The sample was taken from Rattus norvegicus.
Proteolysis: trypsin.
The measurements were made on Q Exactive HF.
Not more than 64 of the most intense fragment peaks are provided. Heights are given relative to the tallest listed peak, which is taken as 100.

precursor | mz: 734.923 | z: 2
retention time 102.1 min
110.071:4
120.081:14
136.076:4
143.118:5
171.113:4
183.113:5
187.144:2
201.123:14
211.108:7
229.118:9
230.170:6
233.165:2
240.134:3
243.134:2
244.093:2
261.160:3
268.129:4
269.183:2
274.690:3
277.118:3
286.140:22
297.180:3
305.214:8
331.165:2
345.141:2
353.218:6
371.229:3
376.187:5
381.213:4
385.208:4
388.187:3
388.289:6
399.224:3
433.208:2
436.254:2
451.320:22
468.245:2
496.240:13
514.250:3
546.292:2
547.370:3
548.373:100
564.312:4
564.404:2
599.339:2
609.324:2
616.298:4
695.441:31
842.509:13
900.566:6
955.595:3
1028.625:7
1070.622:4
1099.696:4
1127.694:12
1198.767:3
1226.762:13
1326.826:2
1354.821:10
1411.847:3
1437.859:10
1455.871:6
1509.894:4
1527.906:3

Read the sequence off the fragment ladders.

The precursor at m/z 734.923, charge 2+, has a neutral mass of 1467.831 Da.

y series (read from the C-terminus; start 19.018, water plus a proton):
y1 451.320: +432.302 = K(+304.21)
y2 548.373: +97.053 = P
y3 695.441: +147.068 = F
y4 842.509: +147.068 = F
y5 955.595: +113.086 = L/I
y6 1070.622: +115.027 = D
From the last y ion to the intact peptide (MH+): 398.22 = unidentified residues

Start at 1.007 (a proton) and follow the b series from the N-terminus:
b2 229.118: +228.111 = a gap (could be D + L/I, or E + V, or M + P, in either order)
b3 286.140: +57.022 = G
b4 399.224: +113.084 = L/I
b5 514.250: +115.026 = D

These singly charged ions give only part of the sequence: [gap 228.111]GLDLFFPK[TMTpro]. Mass does not tell L from I, so L stands for either.

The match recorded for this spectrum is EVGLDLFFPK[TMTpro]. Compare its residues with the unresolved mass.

Gap 228.111 -> EV (228.111)
The whole peptide comes to 1467.830 Da, against 1467.831 measured.

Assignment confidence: 0.99
Peak identities:
120.081	immonium F
143.118	GL-28 internal
171.113	GL internal
201.123	a2
211.108	b2-18
229.118	b2
233.165	LF-28 internal
261.160	LF internal
268.129	b3-18
286.140	b3
305.214	whole tag
371.229	a4
376.187	DLF internal
381.213	b4-18
385.208	VGLD internal
399.224	b4
451.320	y1
496.240	b5-18
514.250	b5
548.373	y2
609.324	b6-18
695.441	y3
842.509	y4
955.595	y5
1070.622	y6